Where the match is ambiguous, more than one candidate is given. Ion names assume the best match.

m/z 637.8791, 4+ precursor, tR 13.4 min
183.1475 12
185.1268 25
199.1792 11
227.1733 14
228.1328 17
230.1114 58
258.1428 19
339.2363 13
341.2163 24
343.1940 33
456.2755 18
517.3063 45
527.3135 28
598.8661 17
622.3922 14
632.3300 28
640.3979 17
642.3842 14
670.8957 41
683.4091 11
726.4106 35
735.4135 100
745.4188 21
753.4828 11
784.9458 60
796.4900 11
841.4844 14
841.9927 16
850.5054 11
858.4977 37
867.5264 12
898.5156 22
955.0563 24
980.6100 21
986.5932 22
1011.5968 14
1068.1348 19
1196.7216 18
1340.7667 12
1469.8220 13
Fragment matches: 517.31 = y5, 632.33 = y6 +D, 745.42 = y7 +I, 858.50 = y8 +L, 986.59 = y9 +K, 1196.72 = y11 +PI, 598.87 = y11++, 642.38 = y12++ +S, 1340.77 = y13 +G, 670.90 = y13++, 1469.82 = y14 +E, 735.41 = y14++, 784.95 = y15++ +V, 841.48 = y16++ +L, 898.52 = y17++ +N, 955.06 = y18++ +L, 1011.60 = y19++ +I, 1068.13 = y20++ +L, 185.13 = b2 +AI, 527.31 = b5 +TQL, 640.40 = b6 +I, 753.48 = b7 +L, 867.53 = b8 +N, 980.61 = b9 +L, 258.14 = y2-NH3, 726.41 = y14-H2O++, 622.39 = b6-H2O, 850.51 = b8-NH3, 199.18 = int LI-CO, 227.17 = int LI, 228.13 = int LN, 230.11 = int TQ, 339.24 = int PIK, 341.22 = int ILN, 343.19 = int ITQ, 456.28 = int ITQL, 841.99 = y16++ iso1
What it could be:
1) AITQLILNLVEGSPIKLIDGGKQK (fairly high)
Modified residues: none; Elemental formula: C115H202N30O34; Calculated mass: 2547.5000 Da; Error: -5.0 ppm; Explained intensity: 96%; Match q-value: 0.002; Measured neutral mass: 2547.487 Da

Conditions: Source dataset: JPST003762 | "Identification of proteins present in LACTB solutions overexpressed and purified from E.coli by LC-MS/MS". The analysed material came from Escherichia coli. Experimental condition: material: purified recombinant LACTB protein solution; genotype: wild-type LACTB. The digest was prepared with trypsin. Instrument used: Q Exactive. Fragmentation used: HCD.